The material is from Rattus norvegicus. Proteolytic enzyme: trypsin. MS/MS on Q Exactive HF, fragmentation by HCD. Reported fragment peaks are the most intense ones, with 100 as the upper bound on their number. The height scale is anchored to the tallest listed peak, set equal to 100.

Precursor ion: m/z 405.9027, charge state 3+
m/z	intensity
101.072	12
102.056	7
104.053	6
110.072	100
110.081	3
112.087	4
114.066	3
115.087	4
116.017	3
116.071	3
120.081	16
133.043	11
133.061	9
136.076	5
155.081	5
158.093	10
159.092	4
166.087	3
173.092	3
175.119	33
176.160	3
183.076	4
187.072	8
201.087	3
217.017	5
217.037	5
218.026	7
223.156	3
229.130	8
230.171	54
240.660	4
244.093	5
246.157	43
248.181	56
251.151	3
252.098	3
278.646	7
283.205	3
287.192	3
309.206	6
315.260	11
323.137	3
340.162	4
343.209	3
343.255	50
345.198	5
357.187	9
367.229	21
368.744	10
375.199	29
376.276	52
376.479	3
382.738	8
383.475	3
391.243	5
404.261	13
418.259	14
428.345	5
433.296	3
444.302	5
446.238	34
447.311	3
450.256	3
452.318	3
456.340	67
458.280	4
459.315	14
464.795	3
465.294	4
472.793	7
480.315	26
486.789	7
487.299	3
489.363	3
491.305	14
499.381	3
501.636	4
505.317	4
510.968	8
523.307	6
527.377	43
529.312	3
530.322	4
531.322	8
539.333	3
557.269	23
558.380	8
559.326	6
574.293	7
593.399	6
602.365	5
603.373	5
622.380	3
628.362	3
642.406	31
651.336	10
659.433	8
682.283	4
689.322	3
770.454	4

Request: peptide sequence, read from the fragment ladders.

Precursor m/z 405.9027 at 3+ works out to 1214.686 Da neutral mass.

y ladder from the C-terminus, baseline water + proton = 19.018:
y1 175.119: +156.101 = R
y2 246.157: +71.038 = A
y3 375.199: +129.042 = E
y4 446.238: +71.039 = A
y5 574.293: +128.055 = Q
y6 689.322: +115.029 = D
Step from the final y ion to the whole peptide (MH+): 526.37 = unidentified residues

b ladder, starting at 1.007 for a proton, read from the N-terminus:
b1 343.255: +342.248 = L/I with the terminal +229.16
b2 456.340: +113.085 = L/I
b3 527.377: +71.037 = A
b4 642.406: +115.029 = D

The matched peptide reads [TMT6plex]-LLADQAEAR and has a calculated mass of 1214.682 Da. The masses do not tell L from I, so that choice is not read from the ladders.

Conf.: 0.99
Peak assignments: {"456.340": "b2", "230.171": "cleaved tag", "343.255": "b1", "246.157": "y2", "527.377": "b3", "446.238": "y4", "175.119": "y1", "642.406": "b4", "375.199": "y3", "557.269": "y5-NH3", "101.072": "Q immonium", "315.260": "a1", "158.093": "y1-NH3", "357.187": "y3-H2O", "229.130": "y2-NH3", "102.056": "E immonium", "278.646": "y5-H2O(2+)", "574.293": "y5", "428.345": "a2", "112.087": "R-NH3 immonium", "689.322": "y6", "499.381": "a3"}